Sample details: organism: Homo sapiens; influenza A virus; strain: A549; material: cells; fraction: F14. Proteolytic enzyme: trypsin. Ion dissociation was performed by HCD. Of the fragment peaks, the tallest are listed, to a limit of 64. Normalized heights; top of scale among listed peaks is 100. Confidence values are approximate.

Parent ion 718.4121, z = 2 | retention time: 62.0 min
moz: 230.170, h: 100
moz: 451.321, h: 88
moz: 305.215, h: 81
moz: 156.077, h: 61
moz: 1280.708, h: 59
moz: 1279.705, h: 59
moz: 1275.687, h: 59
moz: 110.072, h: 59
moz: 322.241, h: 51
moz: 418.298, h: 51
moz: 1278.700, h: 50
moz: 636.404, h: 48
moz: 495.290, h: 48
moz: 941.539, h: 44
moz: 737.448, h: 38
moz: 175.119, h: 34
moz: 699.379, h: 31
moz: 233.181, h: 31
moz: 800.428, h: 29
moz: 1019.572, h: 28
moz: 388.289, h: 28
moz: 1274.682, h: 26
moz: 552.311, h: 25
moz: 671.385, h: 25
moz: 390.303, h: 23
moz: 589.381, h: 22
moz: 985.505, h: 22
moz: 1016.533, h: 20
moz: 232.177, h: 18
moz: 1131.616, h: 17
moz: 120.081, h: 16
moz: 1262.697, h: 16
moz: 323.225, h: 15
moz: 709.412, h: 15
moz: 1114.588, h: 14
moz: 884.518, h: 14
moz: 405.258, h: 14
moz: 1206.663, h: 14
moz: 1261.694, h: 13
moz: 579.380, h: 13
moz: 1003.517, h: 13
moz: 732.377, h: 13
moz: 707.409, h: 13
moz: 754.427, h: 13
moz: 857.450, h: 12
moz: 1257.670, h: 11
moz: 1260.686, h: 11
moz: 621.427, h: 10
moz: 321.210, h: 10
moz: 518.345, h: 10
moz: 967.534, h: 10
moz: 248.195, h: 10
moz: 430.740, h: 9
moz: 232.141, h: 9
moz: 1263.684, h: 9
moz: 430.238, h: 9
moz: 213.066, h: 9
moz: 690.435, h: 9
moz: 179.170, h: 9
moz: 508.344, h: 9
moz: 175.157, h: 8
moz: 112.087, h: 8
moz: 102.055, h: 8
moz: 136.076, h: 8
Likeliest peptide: (tmtpro)-W(kyn)GFTGQK(tmtpro) [probable, 90%]
Modifications: a TMTpro tag on the N-terminus, oxidation to kynurenine on W1 and a TMTpro tag on K7
Chemical formula: C54[13C]14H104N12[15N]4O17
Monoisotopic mass: 1434.8116 Da
Mass error: -1.4 ppm
Explained intensity: 33%
Protein match: UDP-glucose:glycoprotein glucosyltransferase 1 (UGGT1, Q9NYU2)
Residues: 1238-1244
Order taken from the database: none
Interpreted peaks:
moz: 230.170, h: 100, assignment: ?
moz: 451.321, h: 88, assignment: y1
moz: 305.215, h: 81, assignment: whole tag
moz: 156.077, h: 61, assignment: ?
moz: 1280.708, h: 59, assignment: ?
moz: 1279.705, h: 59, assignment: ?
moz: 1275.687, h: 59, assignment: ?
moz: 110.072, h: 59, assignment: ?
moz: 322.241, h: 51, assignment: ?
moz: 418.298, h: 51, assignment: ?
moz: 1278.700, h: 50, assignment: ?
moz: 636.404, h: 48, assignment: y3
moz: 495.290, h: 48, assignment: b1
moz: 941.539, h: 44, assignment: y6
moz: 737.448, h: 38, assignment: y4
moz: 175.119, h: 34, assignment: ?
moz: 699.379, h: 31, assignment: b3
moz: 233.181, h: 31, assignment: ?
moz: 800.428, h: 29, assignment: b4
moz: 1019.572, h: 28, assignment: ?
moz: 388.289, h: 28, assignment: ?
moz: 1274.682, h: 26, assignment: ?
moz: 552.311, h: 25, assignment: b2
moz: 671.385, h: 25, assignment: a3
moz: 390.303, h: 23, assignment: ?
moz: 589.381, h: 22, assignment: ?
moz: 985.505, h: 22, assignment: b6
moz: 1016.533, h: 20, assignment: ?
moz: 232.177, h: 18, assignment: ?
moz: 1131.616, h: 17, assignment: ?
moz: 120.081, h: 16, assignment: imm. F
moz: 1262.697, h: 16, assignment: ?
moz: 323.225, h: 15, assignment: ?
moz: 709.412, h: 15, assignment: precursor-H2O++
moz: 1114.588, h: 14, assignment: ?
moz: 884.518, h: 14, assignment: y5
moz: 405.258, h: 14, assignment: ?
moz: 1206.663, h: 14, assignment: ?
moz: 1261.694, h: 13, assignment: ?
moz: 579.380, h: 13, assignment: y2
moz: 1003.517, h: 13, assignment: ?
moz: 732.377, h: 13, assignment: ?
moz: 707.409, h: 13, assignment: ?
moz: 754.427, h: 13, assignment: ?
moz: 857.450, h: 12, assignment: b5
moz: 1257.670, h: 11, assignment: ?
moz: 1260.686, h: 11, assignment: ?
moz: 621.427, h: 10, assignment: ?
moz: 321.210, h: 10, assignment: ?
moz: 518.345, h: 10, assignment: ?
moz: 967.534, h: 10, assignment: ?
moz: 248.195, h: 10, assignment: ?
moz: 430.740, h: 9, assignment: ?
moz: 232.141, h: 9, assignment: ?
moz: 1263.684, h: 9, assignment: ?
moz: 430.238, h: 9, assignment: ?
moz: 213.066, h: 9, assignment: ?
moz: 690.435, h: 9, assignment: ?
moz: 179.170, h: 9, assignment: ?
moz: 508.344, h: 9, assignment: ?
moz: 175.157, h: 8, assignment: ?
moz: 112.087, h: 8, assignment: ?
moz: 102.055, h: 8, assignment: ?
moz: 136.076, h: 8, assignment: ?